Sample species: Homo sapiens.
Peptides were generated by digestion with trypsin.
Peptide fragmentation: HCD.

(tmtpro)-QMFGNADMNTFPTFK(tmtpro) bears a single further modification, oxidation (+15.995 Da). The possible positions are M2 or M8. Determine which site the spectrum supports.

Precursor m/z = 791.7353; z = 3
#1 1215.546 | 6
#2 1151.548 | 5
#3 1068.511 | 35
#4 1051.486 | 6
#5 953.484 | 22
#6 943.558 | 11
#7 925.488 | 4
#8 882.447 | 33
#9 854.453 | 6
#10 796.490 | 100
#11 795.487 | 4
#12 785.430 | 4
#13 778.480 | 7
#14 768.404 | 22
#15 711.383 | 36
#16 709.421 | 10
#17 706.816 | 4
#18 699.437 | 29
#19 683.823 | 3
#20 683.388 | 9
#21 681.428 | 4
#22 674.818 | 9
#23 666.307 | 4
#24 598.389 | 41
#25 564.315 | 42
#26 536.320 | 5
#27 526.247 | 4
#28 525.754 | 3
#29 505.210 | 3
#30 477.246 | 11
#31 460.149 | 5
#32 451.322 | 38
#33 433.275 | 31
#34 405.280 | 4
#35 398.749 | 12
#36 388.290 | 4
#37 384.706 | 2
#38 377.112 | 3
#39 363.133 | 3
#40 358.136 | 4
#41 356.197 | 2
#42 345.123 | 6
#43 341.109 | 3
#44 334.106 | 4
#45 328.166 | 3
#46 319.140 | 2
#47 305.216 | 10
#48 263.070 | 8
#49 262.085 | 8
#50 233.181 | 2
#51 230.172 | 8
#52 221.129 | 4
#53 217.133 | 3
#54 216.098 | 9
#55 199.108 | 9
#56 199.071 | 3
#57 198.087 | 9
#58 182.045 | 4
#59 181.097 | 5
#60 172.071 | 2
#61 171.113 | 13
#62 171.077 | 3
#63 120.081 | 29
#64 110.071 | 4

b2 at 564.315, b3 at 711.383 and b7 at 1068.511 can be matched with the modification on M8, but not with it on M2. Modified at M8: (tmtpro)-QMFGNADM(ox)NTFPTFK(tmtpro).

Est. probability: 99%
Matched peaks: 120.081 is imm. F; 171.113 is int PT-CO; 172.071 is int GN; 181.097 is int PT-H2O; 198.087 is int NT-H2O; 199.108 is int PT; 216.098 is int NT; 262.085 is int M(ox)N; 263.070 is int DM(ox); 305.216 is whole tag; 319.140 is int FGN; 334.106 is int ADM(ox); 345.123 is int M(ox)NT-H2O; 358.136 is int GNAD; 363.133 is int M(ox)NT; 377.112 is int DM(ox)N; 398.749 is y4^2; 405.280 is a1; 433.275 is b1; 451.322 is y1; 536.320 is a2; 564.315 is b2; 598.389 is y2; 681.428 is y3-H2O; 683.388 is a3; 699.437 is y3; 711.383 is b3; 768.404 is b4; 778.480 is y4-H2O; 796.490 is y4; 854.453 is a5; 882.447 is b5; 925.488 is a6; 943.558 is y5; 953.484 is b6; 1051.486 is b7-NH3; 1068.511 is b7; 1151.548 is b8-CH4SO; 1215.546 is b8